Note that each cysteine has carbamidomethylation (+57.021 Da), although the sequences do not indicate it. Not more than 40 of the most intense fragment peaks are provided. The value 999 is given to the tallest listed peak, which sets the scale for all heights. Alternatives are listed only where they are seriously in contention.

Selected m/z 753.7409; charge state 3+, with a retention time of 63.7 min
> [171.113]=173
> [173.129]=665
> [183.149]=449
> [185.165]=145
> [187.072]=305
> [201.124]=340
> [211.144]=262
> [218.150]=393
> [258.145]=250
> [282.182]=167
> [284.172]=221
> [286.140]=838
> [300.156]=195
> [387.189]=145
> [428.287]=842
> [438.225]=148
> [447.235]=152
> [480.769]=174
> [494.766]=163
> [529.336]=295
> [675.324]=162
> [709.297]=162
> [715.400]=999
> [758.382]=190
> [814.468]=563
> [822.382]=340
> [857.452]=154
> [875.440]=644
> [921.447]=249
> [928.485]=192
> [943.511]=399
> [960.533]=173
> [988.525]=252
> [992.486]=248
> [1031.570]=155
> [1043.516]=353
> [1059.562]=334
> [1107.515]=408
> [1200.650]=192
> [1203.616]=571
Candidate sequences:
* TVM(+31.99)GRIANLASGLEVGETPIAK (very likely)
Molecular formula: C96H167N27O33S | Matched intensity: 76% | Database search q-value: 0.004 | Protein match: Sodium/potassium-transporting ATPase subunit alpha (A4LAB2) | Location: 270-291 | Precursor neutral mass: 2258.201 Da
Assignments:
171.11,int(GL)
173.13,a2
183.15,int(PI-CO)
187.07,int(GE)
201.12,b2
211.14,int(PI)
218.15,y2
258.15,int(SGL)
282.18,int(PIA)
286.14,int(EVG)
300.16,int(GLE)
387.19,int(SGLE)
428.29,y4
438.23,b8^2
494.77,b9^2
529.34,y5
715.40,y7
814.47,y8
875.44,b8
943.51,y9
960.53,a9
988.53,b9
1031.57,a10
1059.56,b10
1200.65,y12
1203.62,b12

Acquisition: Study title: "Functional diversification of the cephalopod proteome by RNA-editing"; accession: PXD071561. The sample is from Doryteuthis pealeii. Peptides were produced with trypsin as the protease. MS instrument: Orbitrap Exploris 480 | fragmentation: HCD.